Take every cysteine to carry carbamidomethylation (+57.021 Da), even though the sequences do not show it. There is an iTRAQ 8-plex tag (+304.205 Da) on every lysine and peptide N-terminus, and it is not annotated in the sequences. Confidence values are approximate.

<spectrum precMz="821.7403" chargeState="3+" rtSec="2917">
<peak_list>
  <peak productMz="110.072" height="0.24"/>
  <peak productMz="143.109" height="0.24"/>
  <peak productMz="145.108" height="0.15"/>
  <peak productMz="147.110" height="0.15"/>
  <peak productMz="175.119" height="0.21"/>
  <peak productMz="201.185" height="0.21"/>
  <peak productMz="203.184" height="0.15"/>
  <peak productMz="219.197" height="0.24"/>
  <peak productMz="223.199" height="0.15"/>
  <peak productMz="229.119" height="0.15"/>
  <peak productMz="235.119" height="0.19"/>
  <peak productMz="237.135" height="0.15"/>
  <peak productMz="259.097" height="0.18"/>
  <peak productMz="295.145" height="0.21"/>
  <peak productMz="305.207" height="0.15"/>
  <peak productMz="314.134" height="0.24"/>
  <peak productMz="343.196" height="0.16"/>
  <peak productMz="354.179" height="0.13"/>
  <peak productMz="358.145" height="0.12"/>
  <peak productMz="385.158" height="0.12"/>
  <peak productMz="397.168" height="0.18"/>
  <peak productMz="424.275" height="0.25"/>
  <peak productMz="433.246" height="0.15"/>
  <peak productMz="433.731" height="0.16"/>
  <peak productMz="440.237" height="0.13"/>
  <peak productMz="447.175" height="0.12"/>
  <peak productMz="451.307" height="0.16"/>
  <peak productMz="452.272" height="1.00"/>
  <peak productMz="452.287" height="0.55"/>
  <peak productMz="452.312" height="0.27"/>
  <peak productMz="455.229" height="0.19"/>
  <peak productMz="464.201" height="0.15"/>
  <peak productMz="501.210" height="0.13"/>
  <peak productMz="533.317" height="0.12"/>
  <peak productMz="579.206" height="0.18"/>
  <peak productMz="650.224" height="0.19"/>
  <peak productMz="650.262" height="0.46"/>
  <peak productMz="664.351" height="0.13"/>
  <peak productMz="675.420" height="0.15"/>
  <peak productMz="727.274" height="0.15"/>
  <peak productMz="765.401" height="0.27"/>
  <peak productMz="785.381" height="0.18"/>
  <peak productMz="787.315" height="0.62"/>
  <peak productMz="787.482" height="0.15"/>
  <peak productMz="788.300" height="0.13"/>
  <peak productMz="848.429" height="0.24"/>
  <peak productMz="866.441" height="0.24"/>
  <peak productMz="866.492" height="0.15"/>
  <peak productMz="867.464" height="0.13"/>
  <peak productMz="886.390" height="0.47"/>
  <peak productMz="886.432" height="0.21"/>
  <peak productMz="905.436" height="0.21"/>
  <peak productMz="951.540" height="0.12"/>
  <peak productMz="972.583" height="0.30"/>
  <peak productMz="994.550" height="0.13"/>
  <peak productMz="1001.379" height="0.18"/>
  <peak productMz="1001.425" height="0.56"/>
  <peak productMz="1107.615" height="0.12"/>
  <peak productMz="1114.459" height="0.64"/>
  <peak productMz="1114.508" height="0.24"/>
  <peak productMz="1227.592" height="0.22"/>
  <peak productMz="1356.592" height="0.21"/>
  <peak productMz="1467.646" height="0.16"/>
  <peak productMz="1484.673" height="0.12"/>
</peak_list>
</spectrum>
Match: FPTDTLQELLDVHADCER
Chance of being right: 99%
PTMs: only the fixed ones
Formula: C99[13C]7H167N28[15N]O36S
Calculated mass: 2462.2054 Da
Share of listed intensity explained: 37%
Bond coverage: 13 of 17
Source protein: GB1/RHD3-type G domain-containing protein (GBP6, A0ABI7YYN4)
Species: Felis catus
Neutral mass: 2462.199 Da
Peak assignments: {"y6": 787.315, "y8": 1001.425, "b1": 452.287, "y7": 886.390, "y5": 650.262, "b4": 765.401, "immonium H": 110.072, "b5-18": 848.429, "b5": 866.441, "y9": 1114.508, "y10": 1227.592, "y1": 175.119, "y12-17": 1467.646, "y3": 464.201, "y8(2+)": 501.210, "y6-18(2+)": 385.158, "y3-17": 447.175, "b7": 1107.615, "y12": 1484.673}

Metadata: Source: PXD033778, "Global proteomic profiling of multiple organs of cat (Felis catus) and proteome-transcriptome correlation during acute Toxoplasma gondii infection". The sample material stems from Felis catus. Sample conditions: time: 7 days post-infection. The digest was prepared with trypsin. What were the spectra measured on? TripleTOF 5600.